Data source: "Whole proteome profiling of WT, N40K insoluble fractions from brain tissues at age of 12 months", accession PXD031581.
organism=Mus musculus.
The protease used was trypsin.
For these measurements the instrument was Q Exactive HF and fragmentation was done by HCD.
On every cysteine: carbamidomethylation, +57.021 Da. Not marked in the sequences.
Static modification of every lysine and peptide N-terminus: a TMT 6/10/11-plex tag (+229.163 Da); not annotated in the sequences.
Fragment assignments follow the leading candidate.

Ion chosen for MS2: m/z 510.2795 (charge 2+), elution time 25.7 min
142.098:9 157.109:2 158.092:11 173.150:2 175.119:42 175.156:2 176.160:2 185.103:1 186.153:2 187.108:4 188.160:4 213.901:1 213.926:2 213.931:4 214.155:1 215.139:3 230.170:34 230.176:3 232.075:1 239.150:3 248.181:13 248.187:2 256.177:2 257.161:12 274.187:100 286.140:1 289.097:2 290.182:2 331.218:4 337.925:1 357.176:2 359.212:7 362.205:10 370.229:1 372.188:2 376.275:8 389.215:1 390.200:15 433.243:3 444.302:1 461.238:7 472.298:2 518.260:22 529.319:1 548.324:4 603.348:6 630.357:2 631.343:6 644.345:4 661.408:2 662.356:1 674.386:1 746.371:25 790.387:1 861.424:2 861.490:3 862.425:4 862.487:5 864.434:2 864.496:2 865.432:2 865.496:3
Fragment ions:
y1 +R	175.119
y2 +V	274.187
y3 +D	389.215
y6 +AGI	630.357
b1 +C	390.200
b2 +A	461.238
b3 +G	518.260
b4 +I	631.343
b5 +D	746.371
y1-18	157.109
y1-17	158.092
y2-18	256.177
y2-17	257.161
y3-17	372.188
a1	362.205
a2	433.243
a4	603.348
internal-GID	286.140
internal-AGID	357.176
whole tag	230.170
Putative peptide: CAGIDVR
Certainty: 99%
Other contenders: n/a
Modifications: only the fixed ones
Explained intensity: 71%
Bond coverage: 6 of 6
Source protein: Methionine aminopeptidase 2 (Metap2, O08663)
Position in protein: 290-296
Order taken from the database: none